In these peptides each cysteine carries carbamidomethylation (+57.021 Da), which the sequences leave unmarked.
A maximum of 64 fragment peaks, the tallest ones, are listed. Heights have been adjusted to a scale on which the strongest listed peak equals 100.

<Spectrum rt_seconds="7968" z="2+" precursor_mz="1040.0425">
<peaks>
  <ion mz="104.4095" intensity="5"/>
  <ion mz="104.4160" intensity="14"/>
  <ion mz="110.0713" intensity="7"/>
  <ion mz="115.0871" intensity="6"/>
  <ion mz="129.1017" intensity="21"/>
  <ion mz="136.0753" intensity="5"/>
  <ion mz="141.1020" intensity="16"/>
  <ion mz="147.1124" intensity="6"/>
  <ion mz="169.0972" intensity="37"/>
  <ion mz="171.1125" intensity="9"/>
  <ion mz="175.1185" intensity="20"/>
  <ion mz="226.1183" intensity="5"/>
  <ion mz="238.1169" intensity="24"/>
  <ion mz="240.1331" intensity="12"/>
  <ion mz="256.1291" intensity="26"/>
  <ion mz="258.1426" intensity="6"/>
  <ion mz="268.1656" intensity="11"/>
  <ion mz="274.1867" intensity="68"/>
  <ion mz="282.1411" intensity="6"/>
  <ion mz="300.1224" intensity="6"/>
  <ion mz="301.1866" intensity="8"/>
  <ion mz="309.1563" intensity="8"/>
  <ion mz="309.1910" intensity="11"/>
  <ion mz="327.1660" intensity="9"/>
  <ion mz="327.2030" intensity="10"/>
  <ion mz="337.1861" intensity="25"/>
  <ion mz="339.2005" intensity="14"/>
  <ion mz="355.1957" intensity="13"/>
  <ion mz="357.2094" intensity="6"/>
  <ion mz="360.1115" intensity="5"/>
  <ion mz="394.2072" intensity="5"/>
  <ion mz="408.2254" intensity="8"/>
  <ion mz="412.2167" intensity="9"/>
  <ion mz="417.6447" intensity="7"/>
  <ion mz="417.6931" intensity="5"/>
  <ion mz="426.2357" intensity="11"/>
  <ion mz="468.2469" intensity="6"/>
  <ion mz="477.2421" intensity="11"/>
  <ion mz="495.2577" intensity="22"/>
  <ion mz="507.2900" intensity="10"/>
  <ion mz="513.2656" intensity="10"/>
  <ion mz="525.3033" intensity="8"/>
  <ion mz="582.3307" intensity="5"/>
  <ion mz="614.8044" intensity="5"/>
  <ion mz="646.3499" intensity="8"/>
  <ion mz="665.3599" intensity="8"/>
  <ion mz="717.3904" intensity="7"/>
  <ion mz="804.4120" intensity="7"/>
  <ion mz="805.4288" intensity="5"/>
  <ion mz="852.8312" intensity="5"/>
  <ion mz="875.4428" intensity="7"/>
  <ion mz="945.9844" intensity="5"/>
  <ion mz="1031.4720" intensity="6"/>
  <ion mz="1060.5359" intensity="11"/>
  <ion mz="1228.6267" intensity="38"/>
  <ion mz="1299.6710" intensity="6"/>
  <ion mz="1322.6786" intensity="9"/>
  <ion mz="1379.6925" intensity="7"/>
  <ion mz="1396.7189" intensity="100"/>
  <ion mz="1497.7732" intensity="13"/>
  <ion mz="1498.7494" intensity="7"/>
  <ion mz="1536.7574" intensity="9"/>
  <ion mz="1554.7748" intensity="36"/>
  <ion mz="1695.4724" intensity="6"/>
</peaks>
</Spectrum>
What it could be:
1. VAPASVGTPAPAGQASAGSIDVR [0.99]
Modified residues: none
Chemical formula: C88H147N27O31
Monoisotopic mass: 2078.0756 Da
Precursor mass error: -2.5 ppm
Bond coverage: 16 of 22
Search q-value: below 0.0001
Taxon: Bordetella bronchiseptica
Observed mass: 2078.070 Da
Residues whose order the peaks leave open: V1-A2, P11-A12, G13-Q14, G18-D21
Explained peaks:
175.12 y_1
274.19 y_2
646.35 y_6
717.39 y_7
804.41 y_8
875.44 y_9
1060.54 y_11
1228.63 y_13
1299.67 y_14
1396.72 y_15
1497.77 y_16
1554.77 y_17
171.11 b_2
268.17 b_3
339.20 b_4
426.24 b_5
525.30 b_6
582.33 b_7
1379.69 y_15-NH3
1536.76 y_17-H2O
945.98 y_21-H2O 2+
408.23 b_5-H2O
507.29 b_6-H2O
665.36 b_8-H2O
141.10 int. AP-CO
169.10 int. AP
226.12 int. PAG
238.12 int. PAS-H2O
240.13 int. APA
256.13 int. PAS
258.14 int. ASV
327.17 int. APAS
337.19 int. PAPA
355.20 int. PASV
394.21 int. PAPAG
412.22 int. PASVG
513.27 int. PASVGT

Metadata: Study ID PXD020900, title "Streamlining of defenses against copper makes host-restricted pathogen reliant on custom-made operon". Origin (species): Bordetella bronchiseptica. Conditions of this sample: material: cells; medium: Stainer-Scholte medium. The protease here was trypsin. These spectra were measured on Q Exactive.